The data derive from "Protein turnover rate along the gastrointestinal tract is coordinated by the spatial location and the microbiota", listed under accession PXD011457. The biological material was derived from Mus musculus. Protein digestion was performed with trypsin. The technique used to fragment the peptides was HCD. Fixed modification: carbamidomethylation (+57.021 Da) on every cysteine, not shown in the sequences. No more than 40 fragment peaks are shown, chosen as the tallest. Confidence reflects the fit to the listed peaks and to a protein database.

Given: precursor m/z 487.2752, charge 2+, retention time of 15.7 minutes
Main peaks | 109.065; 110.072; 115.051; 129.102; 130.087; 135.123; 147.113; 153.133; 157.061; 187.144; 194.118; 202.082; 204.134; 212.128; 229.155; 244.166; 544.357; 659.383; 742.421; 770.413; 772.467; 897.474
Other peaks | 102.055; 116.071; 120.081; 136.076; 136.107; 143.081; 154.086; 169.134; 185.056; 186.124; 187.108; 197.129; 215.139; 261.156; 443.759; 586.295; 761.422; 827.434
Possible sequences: {"SNLDRALGK": "very high, 99%"}
Modified residues: none
Explained intensity: 51%
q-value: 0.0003
Protein match: Isocitrate dehydrogenase [NADP], mitochondrial (Idh2, P54071)
Residues whose order the peaks leave open: A6-L7
Annotation: 129.10 y(1)-H2O, 202.08 b(2), 147.11 y(1), 659.38 y(6), 204.13 y(2), 772.47 y(7), 130.09 y(1)-NH3, 742.42 a(7), 544.36 y(5), 770.41 b(7), 186.12 y(2)-H2O, 827.43 b(8), 185.06 b(2)-NH3, 443.76 y(8)²⁺, 586.30 b(5), 187.11 y(2)-NH3